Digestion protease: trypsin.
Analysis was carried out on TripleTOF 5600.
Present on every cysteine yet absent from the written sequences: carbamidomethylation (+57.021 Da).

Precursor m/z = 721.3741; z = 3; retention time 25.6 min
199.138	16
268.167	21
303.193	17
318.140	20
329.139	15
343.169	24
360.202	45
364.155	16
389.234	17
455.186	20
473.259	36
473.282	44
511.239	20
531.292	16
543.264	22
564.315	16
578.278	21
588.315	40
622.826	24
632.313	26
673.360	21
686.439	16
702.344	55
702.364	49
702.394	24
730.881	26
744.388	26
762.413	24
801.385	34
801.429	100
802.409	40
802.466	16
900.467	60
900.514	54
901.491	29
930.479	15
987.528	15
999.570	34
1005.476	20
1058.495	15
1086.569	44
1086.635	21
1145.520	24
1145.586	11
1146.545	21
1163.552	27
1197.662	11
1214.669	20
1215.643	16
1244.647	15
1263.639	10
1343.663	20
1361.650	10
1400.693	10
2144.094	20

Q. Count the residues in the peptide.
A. The peptide is 22 residues long.

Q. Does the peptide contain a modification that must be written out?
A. None.

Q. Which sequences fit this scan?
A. EYALTLAGEGASVVVNDLGGAR, confident

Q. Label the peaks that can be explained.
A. 343.169 = y4-NH3, 360.202 = y4, 364.155 = b3, 473.282 = y5, 578.278 = b5, 588.315 = y6, 673.360 = b6-H2O, 702.344 = y7, 744.388 = b7-H2O, 762.413 = b7, 801.429 = y8, 999.570 = y10, 1005.476 = b10, 1058.495 = b11-H2O, 1086.569 = y11, 1163.552 = b12, 1214.669 = y13, 1343.663 = b14-H2O, 1400.693 = y15